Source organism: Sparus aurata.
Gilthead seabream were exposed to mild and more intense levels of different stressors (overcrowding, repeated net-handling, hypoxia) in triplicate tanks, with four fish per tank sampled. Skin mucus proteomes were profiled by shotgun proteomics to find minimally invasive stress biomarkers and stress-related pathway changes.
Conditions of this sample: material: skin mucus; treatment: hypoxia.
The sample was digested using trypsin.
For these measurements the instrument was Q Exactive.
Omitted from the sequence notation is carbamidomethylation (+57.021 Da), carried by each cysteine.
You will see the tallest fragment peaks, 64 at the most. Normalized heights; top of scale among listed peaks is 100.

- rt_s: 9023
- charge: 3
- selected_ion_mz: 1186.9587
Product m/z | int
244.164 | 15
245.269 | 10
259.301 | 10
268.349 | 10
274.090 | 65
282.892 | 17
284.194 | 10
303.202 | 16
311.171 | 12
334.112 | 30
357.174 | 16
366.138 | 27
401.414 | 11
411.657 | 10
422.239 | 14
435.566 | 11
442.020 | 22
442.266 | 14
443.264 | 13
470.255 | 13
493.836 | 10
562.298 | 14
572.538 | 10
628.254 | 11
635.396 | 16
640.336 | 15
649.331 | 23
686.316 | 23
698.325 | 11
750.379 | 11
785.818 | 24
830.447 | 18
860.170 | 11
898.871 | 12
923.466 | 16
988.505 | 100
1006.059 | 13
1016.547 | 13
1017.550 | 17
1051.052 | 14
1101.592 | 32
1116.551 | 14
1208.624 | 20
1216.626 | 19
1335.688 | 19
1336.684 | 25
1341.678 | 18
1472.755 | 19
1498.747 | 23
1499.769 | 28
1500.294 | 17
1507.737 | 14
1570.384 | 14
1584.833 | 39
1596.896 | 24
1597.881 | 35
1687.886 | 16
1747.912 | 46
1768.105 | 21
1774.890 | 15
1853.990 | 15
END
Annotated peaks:
284.19: GIL internal
303.20: y3
357.17: b4
442.27: a5
470.26: b5
562.30: y5
649.33: y6
686.32: PIESQM internal
988.51: y9
1101.59: y10
1335.69: b13
1336.68: b13 iso1
1498.75: b14
1584.83: y14
1774.89: b16
Candidate peptides:
* GEGILITSHGELQYYLSLLNQQLPIESQMVGK	0.90
Modified residues: none
Mass error: +2.9 ppm
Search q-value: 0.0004
Protein: U5 small nuclear ribonucleoprotein 200 kDa helicase (SNRNP200, A0A671XRR3)
Position in protein: 863-894
Taxon: Sparus aurata
Order not fixed by the main ion series: G1-I4, I6-Q13, Y15-L16, S17-L18, L19-Q22, P24-E26, Q28-M29, V30-K32